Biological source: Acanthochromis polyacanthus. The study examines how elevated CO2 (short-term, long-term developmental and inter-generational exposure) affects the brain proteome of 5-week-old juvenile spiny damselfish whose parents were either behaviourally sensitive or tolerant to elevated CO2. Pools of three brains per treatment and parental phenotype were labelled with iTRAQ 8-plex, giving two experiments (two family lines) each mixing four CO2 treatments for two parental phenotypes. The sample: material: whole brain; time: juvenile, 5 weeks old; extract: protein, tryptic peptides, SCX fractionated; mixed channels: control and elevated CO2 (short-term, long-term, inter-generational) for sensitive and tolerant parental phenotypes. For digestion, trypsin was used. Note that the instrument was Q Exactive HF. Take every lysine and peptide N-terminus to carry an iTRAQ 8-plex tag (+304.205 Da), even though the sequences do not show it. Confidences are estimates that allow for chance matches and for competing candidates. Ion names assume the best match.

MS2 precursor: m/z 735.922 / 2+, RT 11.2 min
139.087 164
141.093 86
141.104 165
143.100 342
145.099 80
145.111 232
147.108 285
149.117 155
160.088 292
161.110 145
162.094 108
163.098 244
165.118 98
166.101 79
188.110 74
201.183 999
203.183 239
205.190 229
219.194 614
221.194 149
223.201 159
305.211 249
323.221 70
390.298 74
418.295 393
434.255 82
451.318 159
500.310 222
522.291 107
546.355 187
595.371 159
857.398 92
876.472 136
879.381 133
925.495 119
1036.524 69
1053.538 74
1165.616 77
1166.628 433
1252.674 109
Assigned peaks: 451.318 (y_1), 595.371 (y_3), 925.495 (y_6), 1053.538 (y_7), 418.295 (b_1), 546.355 (b_2), 876.472 (b_5), 1036.524 (y_7-17), 390.298 (a_1), 305.211 (tag ion)
Peptide: LQSQDSGK
Certainty: 99%
Molecular formula: C48[13C]14H107N17[15N]2O21 | Share of listed intensity explained: 21% | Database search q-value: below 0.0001 | Observed mass: 1469.829 Da